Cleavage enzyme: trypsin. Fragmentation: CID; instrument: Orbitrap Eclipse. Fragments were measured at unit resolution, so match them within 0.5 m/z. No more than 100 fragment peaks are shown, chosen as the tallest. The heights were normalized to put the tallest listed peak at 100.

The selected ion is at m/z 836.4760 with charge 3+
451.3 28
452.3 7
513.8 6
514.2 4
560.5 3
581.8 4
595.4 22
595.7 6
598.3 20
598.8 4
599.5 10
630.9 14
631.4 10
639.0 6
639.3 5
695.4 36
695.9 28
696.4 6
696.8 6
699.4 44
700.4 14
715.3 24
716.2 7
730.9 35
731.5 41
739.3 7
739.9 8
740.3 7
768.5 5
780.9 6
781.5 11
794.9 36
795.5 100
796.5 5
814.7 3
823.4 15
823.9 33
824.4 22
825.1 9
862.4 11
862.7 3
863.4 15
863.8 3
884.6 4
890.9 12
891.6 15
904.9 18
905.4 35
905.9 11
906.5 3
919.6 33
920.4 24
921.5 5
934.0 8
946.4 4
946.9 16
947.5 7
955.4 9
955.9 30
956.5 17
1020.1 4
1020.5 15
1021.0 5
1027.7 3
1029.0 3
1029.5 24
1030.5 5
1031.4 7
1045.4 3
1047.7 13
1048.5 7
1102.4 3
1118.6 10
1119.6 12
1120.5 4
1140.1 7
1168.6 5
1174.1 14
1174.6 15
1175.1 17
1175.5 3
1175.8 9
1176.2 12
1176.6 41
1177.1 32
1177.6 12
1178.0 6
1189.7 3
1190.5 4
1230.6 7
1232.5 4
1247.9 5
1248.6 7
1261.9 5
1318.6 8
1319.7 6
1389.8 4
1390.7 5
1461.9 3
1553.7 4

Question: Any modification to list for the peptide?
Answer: Yes, the peptide carries a TMTpro tag on the N-terminus, a TMTpro tag on K1 and a TMTpro tag on K14.

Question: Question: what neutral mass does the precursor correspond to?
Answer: Take the m/z, subtract 1.00728, multiply what remains by 3, and you get 2506.406 Da.

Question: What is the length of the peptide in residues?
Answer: Residues: 14.

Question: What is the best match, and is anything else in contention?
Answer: (tmtpro)-K(tmtpro)FAAYAEAQGYTFK(tmtpro)
Confidence: 99%

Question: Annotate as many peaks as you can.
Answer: 699.4 (y(3)+), 695.4 (b(7)++), 794.9 (b(9)++), 730.9 (b(8)++), 905.4 (b(11)++), 919.6 (y(5)+), 823.9 (b(10)++), 955.9 (b(12)++), 451.3 (y(1)+), 920.4 (y(5)+ M+1), 595.4 (b(5)++), 598.3 (y(2)+), 700.4 (y(3)+ M+1), 630.9 (b(6)++), 1047.7 (y(6)+), 862.4 (y(4)+), 1118.6 (y(7)+), 1318.6 (y(9)+), 1048.5 (y(6)+ M+1), 452.3 (y(1)+ M+1), 513.8 (b(4)++), 1319.7 (y(9)+ M+1), 884.6 (b(2)+), 1389.8 (b(7)+), 1029.0 (b(13)++), 1189.7 (b(5)+)